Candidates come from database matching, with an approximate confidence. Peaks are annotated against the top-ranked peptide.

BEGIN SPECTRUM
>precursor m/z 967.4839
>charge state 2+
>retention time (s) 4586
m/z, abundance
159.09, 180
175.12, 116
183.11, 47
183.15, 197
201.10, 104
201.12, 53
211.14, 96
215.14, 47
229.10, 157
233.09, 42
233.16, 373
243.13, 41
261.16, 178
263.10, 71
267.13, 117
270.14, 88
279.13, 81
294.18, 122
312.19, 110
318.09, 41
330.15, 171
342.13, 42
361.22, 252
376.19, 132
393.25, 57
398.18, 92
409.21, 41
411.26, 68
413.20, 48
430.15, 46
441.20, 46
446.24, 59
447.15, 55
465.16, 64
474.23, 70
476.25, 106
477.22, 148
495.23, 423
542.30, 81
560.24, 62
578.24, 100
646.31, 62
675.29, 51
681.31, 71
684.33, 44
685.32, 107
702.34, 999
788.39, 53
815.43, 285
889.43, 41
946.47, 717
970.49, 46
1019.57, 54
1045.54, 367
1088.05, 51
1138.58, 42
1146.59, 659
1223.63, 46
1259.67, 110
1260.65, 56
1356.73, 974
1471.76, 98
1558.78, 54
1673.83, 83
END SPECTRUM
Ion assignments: 175.12: y1 +R, 361.22: y3 +VS, 476.25: y4 +D, 702.34: y6 +PE, 815.43: y7 +I, 946.47: y8 +M, 1045.54: y9 +V, 1146.59: y10 +T, 1259.67: y11 +I, 1356.73: y12 +P, 1471.76: y13 +D, 1558.78: y14 +S, 1673.83: y15 +D, 261.16: b2 +LF, 376.19: b3 +D, 578.24: b5 +SD, 675.29: b6 +P, 788.39: b7 +I, 889.43: b8 +T, 684.33: y6-H2O, 685.32: y6-NH3, 560.24: b5-H2O, 970.49: b9-H2O, 233.16: a2, 183.11: TV-H2O internal, 183.15: PI-CO internal, 201.12: TV internal, 211.14: PI internal, 215.14: IT internal, 263.10: FD internal, 294.18: PIT-H2O internal, 312.19: PIT internal, 318.09: DSD internal, 411.26: PITV internal, 413.20: SDPI internal, 441.20: PEDV internal, 465.16: FDSD internal, 542.30: PITVM internal
Match: LFDSDPITVMIPEDVSR (almost certain)
Matched intensity: 75%
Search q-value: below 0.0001
Stretches of unproven order: L1-F2, P12-E13, V15-S16

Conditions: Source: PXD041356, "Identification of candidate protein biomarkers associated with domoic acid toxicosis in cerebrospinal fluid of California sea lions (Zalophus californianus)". Species of origin: Zalophus californianus. Recorded for this sample: material: cerebrospinal fluid; setting: stranded animals in rehabilitation, collected post-mortem. Enzyme used for proteolysis: trypsin. Source instrument: Orbitrap Fusion Lumos.